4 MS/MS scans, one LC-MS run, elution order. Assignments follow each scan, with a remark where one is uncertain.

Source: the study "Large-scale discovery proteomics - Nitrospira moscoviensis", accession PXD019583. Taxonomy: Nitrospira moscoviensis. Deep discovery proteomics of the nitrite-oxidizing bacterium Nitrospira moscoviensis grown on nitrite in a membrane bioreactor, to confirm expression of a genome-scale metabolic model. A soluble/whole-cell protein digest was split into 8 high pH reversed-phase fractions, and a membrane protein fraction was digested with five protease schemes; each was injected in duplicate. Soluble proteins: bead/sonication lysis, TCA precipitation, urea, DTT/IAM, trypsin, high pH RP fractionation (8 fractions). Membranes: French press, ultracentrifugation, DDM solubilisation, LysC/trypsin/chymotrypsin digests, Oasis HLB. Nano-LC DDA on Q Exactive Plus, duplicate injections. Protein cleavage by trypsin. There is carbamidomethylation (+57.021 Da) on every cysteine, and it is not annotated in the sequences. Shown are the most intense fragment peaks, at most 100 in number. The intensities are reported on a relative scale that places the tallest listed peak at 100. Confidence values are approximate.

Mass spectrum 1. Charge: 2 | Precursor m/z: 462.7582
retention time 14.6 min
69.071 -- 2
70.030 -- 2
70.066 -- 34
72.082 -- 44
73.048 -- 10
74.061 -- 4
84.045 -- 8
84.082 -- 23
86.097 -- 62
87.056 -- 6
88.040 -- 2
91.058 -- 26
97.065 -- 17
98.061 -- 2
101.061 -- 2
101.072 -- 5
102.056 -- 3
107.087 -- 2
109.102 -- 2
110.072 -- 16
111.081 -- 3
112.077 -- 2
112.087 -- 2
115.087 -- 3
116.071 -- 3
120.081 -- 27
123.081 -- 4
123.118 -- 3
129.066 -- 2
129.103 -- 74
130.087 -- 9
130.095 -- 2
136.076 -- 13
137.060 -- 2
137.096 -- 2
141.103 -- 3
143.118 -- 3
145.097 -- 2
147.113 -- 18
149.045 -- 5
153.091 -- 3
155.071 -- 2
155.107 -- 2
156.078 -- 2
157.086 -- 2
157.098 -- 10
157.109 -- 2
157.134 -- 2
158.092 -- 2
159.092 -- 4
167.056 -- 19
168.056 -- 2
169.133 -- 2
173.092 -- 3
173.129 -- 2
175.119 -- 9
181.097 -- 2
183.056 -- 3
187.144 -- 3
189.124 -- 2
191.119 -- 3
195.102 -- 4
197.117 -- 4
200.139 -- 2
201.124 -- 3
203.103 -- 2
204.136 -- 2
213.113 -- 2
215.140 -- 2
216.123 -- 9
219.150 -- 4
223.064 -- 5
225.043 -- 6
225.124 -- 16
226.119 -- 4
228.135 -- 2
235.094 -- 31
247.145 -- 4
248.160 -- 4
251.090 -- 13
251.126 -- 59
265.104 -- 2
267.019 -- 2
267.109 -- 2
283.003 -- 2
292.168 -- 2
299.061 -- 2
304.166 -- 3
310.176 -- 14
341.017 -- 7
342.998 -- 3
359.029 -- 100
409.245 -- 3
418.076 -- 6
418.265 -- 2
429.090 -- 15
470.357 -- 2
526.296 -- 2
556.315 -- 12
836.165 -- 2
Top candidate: no confident match

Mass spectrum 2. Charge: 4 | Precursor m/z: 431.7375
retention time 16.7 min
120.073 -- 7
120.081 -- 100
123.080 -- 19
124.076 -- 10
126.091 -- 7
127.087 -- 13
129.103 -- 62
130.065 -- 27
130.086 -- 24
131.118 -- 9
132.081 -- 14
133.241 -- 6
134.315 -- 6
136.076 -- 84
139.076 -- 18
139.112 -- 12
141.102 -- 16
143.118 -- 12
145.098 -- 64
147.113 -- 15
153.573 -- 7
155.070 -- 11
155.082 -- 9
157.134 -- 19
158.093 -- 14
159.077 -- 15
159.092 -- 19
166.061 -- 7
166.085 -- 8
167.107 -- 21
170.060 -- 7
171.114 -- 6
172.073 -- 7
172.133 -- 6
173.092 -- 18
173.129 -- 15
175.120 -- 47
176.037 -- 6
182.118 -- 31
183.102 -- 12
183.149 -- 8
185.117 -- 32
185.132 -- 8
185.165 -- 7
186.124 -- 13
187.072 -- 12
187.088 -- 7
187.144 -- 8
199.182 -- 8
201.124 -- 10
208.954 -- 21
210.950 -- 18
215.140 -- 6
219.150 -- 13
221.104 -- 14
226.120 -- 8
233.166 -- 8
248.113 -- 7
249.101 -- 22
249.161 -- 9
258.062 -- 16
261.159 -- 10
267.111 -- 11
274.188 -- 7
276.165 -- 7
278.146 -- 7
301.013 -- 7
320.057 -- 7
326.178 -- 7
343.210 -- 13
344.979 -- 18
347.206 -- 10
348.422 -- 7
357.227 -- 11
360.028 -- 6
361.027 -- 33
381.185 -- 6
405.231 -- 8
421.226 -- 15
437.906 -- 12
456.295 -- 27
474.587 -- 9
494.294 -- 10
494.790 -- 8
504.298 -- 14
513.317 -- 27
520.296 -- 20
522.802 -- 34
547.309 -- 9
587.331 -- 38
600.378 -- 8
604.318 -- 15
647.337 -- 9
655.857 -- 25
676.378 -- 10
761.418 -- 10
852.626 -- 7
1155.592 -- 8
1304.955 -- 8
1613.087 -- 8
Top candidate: TALQHEGPISVRYPR
Probability correct: 0.90
Also possible: none found
Modifications: none; Protein's organism: Nitrospira moscoviensis; Residues the ladder does not order: T1-A2, L3-Q4, P8-P14
Matched peaks:
Imm-Y 136.076
a2 145.098
b2-H2O 155.082
y1-NH3 158.093
b2 173.092
y1 175.120
int SVR 343.210
int ISVR 456.295
y8++ 494.294
y9++ 522.802
y10++ 587.331
y11-NH3++ 647.337
y11++ 655.857

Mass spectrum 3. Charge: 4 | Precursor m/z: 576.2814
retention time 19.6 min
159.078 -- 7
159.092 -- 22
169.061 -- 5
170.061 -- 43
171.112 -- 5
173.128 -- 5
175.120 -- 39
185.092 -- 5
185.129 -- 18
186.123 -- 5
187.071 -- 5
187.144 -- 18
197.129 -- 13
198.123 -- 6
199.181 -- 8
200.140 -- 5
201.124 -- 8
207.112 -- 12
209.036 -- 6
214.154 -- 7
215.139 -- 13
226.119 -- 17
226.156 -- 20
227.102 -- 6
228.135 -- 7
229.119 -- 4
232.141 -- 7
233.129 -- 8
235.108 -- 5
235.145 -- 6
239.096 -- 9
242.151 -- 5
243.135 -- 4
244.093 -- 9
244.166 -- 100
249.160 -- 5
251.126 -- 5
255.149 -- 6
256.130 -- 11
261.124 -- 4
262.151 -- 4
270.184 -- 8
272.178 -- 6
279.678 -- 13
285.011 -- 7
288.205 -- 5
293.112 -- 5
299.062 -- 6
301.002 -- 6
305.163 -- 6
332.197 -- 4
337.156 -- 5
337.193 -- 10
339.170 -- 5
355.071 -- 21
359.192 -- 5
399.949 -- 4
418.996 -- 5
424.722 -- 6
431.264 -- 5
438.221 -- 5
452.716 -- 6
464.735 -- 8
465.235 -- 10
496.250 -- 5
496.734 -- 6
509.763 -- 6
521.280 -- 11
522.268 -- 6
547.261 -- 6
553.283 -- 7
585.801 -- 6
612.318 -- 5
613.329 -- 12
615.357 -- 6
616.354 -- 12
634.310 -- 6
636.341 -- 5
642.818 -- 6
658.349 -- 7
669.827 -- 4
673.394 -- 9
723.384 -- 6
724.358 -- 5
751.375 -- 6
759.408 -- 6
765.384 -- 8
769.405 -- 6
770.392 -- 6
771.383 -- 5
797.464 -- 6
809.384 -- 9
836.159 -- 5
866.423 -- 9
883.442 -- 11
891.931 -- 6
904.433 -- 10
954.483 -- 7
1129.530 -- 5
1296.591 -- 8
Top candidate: WLRPSEGGANELGM(ox)DDRNLR
Probability correct: 0.90
Also possible: none found
Modifications: oxidation on M14; Protein's organism: Nitrospira moscoviensis; Residues the ladder does not order: W1-E6, N10-E11, G13-D15, R17-N18
Matched peaks:
Imm-W 159.092
y1 175.120
a2 272.178
y4++ 279.678
y2 288.205
y5++ 337.193
y8-CH4SO++ 464.735
y8++ 496.734
y9-CH4SO++ 521.280
y9++ 553.283
b6 769.405
y6-H2O 770.392
y6-NH3 771.383
b8-NH3 866.423
b8 883.442
b9 954.483

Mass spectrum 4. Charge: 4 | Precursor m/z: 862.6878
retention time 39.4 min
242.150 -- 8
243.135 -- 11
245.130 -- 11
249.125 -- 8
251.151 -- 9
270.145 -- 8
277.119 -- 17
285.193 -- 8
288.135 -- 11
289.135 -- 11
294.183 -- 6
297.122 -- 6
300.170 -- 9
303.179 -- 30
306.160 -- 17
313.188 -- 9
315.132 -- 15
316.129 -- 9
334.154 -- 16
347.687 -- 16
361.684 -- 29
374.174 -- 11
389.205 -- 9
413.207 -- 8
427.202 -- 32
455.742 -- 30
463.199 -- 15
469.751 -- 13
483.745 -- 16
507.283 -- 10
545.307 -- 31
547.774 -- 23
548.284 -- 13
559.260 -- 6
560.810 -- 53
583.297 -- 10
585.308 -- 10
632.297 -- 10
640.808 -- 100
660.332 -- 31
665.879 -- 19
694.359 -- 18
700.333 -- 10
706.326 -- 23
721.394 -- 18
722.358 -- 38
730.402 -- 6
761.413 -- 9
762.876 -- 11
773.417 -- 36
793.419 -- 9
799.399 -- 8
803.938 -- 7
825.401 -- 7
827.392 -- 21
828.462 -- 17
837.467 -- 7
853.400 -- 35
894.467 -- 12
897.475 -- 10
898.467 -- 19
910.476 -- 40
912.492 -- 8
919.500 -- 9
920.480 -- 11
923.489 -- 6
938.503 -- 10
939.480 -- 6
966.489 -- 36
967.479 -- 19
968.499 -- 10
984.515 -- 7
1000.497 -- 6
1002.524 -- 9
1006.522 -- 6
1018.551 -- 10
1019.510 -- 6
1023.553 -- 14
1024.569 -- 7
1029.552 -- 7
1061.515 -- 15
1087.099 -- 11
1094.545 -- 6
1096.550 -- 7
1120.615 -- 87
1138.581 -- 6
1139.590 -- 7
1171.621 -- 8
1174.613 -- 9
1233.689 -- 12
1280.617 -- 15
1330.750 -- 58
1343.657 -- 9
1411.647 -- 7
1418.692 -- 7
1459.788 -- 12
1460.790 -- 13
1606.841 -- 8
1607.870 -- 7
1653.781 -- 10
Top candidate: unassigned
Some peaks fit a peptide that may have been co-isolated: GTFDELYVVYNEFK [z=2] - y2 294.183, y5 700.333, y6 799.399, y7 898.467, y9 1174.613, y11 1418.692